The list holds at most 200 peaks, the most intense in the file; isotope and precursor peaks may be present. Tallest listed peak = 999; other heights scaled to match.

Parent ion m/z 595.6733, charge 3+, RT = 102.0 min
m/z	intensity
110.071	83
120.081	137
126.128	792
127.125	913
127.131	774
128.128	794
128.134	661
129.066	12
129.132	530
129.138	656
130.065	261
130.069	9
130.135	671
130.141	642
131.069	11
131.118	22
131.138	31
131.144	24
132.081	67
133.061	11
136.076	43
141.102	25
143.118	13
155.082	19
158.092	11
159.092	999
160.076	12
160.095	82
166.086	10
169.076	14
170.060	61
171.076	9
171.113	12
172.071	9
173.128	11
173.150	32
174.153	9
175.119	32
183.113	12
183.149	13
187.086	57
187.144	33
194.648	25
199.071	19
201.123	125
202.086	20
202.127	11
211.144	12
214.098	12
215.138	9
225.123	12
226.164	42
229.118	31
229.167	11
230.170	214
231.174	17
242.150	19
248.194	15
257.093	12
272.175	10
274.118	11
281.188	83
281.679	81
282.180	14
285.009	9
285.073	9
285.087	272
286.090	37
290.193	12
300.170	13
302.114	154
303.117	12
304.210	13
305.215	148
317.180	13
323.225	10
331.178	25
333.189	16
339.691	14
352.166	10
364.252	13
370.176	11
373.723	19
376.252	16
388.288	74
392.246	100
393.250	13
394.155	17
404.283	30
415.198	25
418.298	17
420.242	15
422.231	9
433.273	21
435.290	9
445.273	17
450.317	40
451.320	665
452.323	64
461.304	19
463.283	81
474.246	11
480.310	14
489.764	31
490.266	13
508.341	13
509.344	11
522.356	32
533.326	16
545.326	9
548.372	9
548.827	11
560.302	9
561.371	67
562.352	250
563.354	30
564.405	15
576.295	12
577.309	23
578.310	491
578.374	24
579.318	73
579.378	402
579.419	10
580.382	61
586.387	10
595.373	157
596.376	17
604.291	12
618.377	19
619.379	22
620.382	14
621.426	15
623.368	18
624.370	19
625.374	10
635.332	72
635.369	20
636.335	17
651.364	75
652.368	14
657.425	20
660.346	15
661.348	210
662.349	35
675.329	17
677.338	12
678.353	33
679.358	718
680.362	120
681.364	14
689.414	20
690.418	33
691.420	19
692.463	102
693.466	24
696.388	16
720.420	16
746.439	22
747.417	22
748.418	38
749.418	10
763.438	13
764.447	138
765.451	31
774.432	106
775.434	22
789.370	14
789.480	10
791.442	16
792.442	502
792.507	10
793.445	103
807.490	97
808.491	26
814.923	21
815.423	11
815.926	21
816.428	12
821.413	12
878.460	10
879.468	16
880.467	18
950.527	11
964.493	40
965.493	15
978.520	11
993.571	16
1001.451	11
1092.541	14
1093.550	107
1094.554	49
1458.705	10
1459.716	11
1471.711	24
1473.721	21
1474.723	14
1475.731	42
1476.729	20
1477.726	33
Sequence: [TMTpro]-SADTLWDIQK[TMTpro], probability 99%
Molecular formula: C68[13C]14H131N15[15N]4O24
Cleavages seen: 9 of 9
From protein: L-lactate dehydrogenase B chain (LDHB, P07195)
Observed mass: 1783.998 Da
Assigned peaks: reporter ion at 126.13; reporter ion at 127.13; reporter ion at 127.13; reporter ion at 128.13; reporter ion at 128.13; reporter ion at 129.13; reporter ion at 129.14; reporter ion at 130.14; reporter ion at 130.14; reporter ion at 131.14; reporter ion at 131.14; imm. W at 159.09; imm. W isotope at 160.10; TL-28 internal at 187.14; DI-28 internal at 201.12; DI-28 internal isotope at 202.13; TL internal at 215.14; y1(2+) at 226.16; DI internal at 229.12; IQ internal at 242.15; LW-28 internal at 272.18; WD-28 internal at 274.12; y2-17(2+) at 281.68; y2-17(2+) isotope at 282.18; y2(2+) at 290.19; LW internal at 300.17; WD internal at 302.11; WD internal isotope at 303.12; tag ion at 305.22; a1 at 364.25; b1 at 392.25; b1 isotope at 393.25; LWD internal at 415.20; a2 at 435.29; b2-18 at 445.27; y1 at 451.32; y1 isotope at 452.32; b2 at 463.28; b3-18 at 560.30; y2-18 at 561.37; y2-17 at 562.35; y2-17 isotope at 563.35; b3 at 578.31; b3 isotope at 579.32; y2 at 579.38; y2 isotope at 580.38; a4 at 651.36; a4 isotope at 652.37; b4-18 at 661.35; b4-18 isotope at 662.35; b4 at 679.36; b4 isotope at 680.36; b4 2nd isotope at 681.36; y3 at 692.46; y3 isotope at 693.47; a5 at 764.45; a5 isotope at 765.45; b5-18 at 774.43; b5-18 isotope at 775.43; y4-18 at 789.48; b5 at 792.44; b5 isotope at 793.45; y4 at 807.49; y4 isotope at 808.49; a6 at 950.53; b6 at 978.52; y5 at 993.57; b7 at 1093.55; b7 isotope at 1094.55

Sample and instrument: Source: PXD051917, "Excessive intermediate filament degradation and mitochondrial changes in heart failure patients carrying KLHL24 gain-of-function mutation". The sample was sourced from Homo sapiens. The protein sample was treated with trypsin for digestion. Instrument: Orbitrap Exploris 480 (fragmentation by HCD).